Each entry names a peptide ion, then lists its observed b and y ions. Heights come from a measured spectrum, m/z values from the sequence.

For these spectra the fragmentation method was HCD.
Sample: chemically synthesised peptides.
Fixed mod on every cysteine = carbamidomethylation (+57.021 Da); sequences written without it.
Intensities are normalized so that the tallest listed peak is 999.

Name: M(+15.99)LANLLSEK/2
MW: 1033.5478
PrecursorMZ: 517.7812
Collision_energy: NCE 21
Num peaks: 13
147.113 74 y1+
261.127 518 b2+
276.155 37 y2+
332.164 222 b3+
363.187 333 y3+
446.207 37 b4+
476.271 222 y4+
559.291 74 b5+
589.356 74 y5+
672.375 74 b6+
703.398 370 y6+
774.436 999 y7+
887.520 111 y8+

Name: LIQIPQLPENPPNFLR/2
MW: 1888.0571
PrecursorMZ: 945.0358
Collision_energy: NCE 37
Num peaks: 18
175.119 90 y1+
227.175 470 b2+
288.203 30 y2+
355.234 999 b3+
435.271 40 y3+
468.318 40 b4+
542.283 20 y9++
549.314 10 y4+
646.367 50 y5+
693.429 20 b6+
743.420 410 y6+
857.463 180 y7+
986.505 30 y8+
1083.558 579 y9+
1196.642 100 y10+
1324.701 30 y11+
1421.754 689 y12+
1534.838 30 y13+

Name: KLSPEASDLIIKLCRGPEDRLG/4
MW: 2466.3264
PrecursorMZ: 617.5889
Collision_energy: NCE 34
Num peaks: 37
189.123 34 y2+
242.186 271 b2+
313.679 34 b6++
329.218 186 b3+
345.224 288 y3+
414.709 17 b8++
434.231 102 y11+++
450.238 17 y8++
460.251 136 y4+
471.926 136 y12+++
509.621 51 y13+++
530.254 136 y9++
547.315 152 y14+++
555.314 68 b5+
585.658 17 y15+++
586.796 525 y10++
614.668 34 y16+++
626.351 51 b6+
638.347 68 y17+++
650.843 711 y11++
681.362 51 y18+++
686.347 34 y6+
707.385 999 y12++
708.377 339 b19+++
713.383 34 b7+
713.712 576 y19+++
742.723 237 y20+++
763.927 356 y13++
820.469 152 y14++
828.410 220 b8+
877.983 119 y15++
921.499 271 y16++
941.494 136 b9+
957.017 322 y17++
1021.539 220 y18++
1054.578 51 b10+
1070.065 51 y19++

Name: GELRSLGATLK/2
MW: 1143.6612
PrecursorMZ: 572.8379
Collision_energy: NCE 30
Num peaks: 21
147.113 749 y1+
187.071 50 b2+
260.197 350 y2+
300.155 30 b3+
345.213 40 y7++
361.245 110 y3+
392.719 40 b8++
432.282 30 y4+
443.243 110 b9++
456.257 60 b4+
479.806 999 y9++
489.303 70 y5+
499.785 30 b10++
543.289 40 b5+
656.373 80 b6+
689.419 80 y7+
713.394 70 b7+
784.431 250 b8+
845.520 20 y8+
885.479 599 b9+
998.563 430 b10+

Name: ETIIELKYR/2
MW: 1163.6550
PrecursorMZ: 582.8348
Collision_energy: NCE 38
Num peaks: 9
175.119 999 y1+
231.098 180 b2+
338.182 140 y2+
411.248 100 y6++
466.277 130 y3+
579.361 350 y4+
708.404 579 y5+
821.488 519 y6+
934.572 150 y7+

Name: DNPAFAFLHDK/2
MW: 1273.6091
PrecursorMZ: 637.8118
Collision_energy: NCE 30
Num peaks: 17
147.113 30 y1+
230.077 250 b2+
262.140 60 y2+
327.130 110 b3+
398.167 110 b4+
399.199 130 y3+
439.232 20 y7++
474.751 20 y8++
512.283 80 y4+
523.277 999 y9++
545.235 20 b5+
580.298 20 y10++
659.351 150 y5+
730.388 270 y6+
877.457 460 y7+
948.494 190 y8+
1045.547 280 y9+

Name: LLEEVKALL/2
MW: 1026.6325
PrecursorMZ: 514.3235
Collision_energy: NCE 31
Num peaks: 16
132.102 549 y1+
227.175 909 b2+
245.186 390 y2+
356.218 100 b3+
392.234 50 b7++
444.318 549 y4+
457.781 70 y8++
485.261 50 b4+
543.386 320 y5+
584.329 70 b5+
672.429 370 y6+
712.424 40 b6+
783.461 719 b7+
801.472 999 y7+
896.545 160 b8+
914.556 180 y8+

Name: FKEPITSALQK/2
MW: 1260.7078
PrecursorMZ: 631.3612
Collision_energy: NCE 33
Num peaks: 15
147.113 50 y1+
275.171 60 y2+
276.171 420 b2+
388.255 90 y3+
405.213 599 b3+
429.258 60 y8++
459.293 70 y4+
546.325 110 y5+
557.827 50 y10++
647.372 200 y6+
760.456 60 y7+
857.509 999 y8+
874.467 30 b8+
986.552 360 y9+
987.551 150 b9+

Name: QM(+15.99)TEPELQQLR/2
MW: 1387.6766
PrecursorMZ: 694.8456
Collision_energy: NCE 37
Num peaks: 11
175.119 120 y1+
276.101 60 b2+
288.203 50 y2+
416.262 60 y3+
442.253 60 y7++
544.320 110 y4+
657.404 230 y5+
786.447 100 y6+
883.500 999 y7+
1012.542 100 y8+
1113.590 280 y9+

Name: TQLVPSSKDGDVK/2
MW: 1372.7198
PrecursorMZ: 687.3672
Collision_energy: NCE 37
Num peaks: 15
147.113 40 y1+
230.114 999 b2+
246.181 100 y2+
343.198 519 b3+
418.230 90 y4+
442.266 20 b4+
466.738 50 y9++
533.257 90 y5+
614.314 10 b12++
661.352 30 y6+
748.384 50 y7+
835.416 50 y8+
932.468 609 y9+
1031.537 80 y10+
1144.621 50 y11+